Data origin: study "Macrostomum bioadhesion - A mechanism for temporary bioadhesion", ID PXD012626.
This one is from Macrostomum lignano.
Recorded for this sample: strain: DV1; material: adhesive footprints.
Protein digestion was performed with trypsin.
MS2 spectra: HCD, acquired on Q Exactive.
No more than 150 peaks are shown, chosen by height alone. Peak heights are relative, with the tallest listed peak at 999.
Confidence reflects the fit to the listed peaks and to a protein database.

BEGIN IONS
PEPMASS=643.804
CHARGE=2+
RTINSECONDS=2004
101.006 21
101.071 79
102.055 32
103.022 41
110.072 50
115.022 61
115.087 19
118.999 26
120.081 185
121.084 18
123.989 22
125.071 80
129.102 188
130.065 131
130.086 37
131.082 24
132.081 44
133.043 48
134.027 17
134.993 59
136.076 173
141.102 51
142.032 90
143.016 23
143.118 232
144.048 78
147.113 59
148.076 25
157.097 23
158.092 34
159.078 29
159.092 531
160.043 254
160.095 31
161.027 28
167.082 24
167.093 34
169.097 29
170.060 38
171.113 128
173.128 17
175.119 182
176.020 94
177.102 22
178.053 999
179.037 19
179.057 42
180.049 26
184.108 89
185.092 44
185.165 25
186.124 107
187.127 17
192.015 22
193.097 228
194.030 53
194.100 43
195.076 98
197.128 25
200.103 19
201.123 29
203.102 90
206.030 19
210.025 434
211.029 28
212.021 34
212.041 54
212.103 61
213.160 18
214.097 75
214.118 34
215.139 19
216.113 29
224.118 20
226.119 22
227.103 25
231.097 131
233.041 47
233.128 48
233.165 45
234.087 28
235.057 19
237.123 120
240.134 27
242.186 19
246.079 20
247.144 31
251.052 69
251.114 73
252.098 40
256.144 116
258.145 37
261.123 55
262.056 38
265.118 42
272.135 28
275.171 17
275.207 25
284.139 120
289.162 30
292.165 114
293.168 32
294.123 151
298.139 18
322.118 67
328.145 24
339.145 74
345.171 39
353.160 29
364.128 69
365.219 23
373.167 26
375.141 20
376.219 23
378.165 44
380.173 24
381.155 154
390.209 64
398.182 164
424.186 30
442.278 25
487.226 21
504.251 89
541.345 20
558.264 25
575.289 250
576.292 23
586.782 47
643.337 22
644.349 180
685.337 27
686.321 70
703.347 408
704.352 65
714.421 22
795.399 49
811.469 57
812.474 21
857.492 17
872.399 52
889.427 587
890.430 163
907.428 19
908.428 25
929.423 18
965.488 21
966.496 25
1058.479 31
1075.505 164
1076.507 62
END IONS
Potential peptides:
  NPWWQANTNR: 99%
Modified residues: none
Molecular formula: C57H79N19O16
Backbone bonds with an ion: 9 of 9
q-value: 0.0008
Precursor neutral mass: 1285.593 Da
Residues whose order the peaks leave open: none
Fragment annotation: 175.119 y(1) +R, 289.162 y(2) +N, 390.209 y(3) +T, 504.251 y(4) +N, 575.289 y(5) +A, 703.347 y(6) +Q, 889.427 y(7) +W, 1075.505 y(8) +W, 586.782 y(9)(2+) +P, 212.103 b(2) +NP, 398.182 b(3) +W, 158.092 y(1)-NH3, 272.135 y(2)-NH3, 487.226 y(4)-NH3, 558.264 y(5)-NH3, 685.337 y(6)-H2O, 686.321 y(6)-NH3, 872.399 y(7)-NH3, 1058.479 y(8)-NH3, 195.076 b(2)-NH3, 380.173 b(3)-H2O, 381.155 b(3)-NH3, 184.108 a(2), 101.071 Q immonium, 159.092 W immonium, 160.095 W immonium M+1, 576.292 y(5) M+1, 704.352 y(6) M+1, 890.430 y(7) M+1, 1076.507 y(8) M+1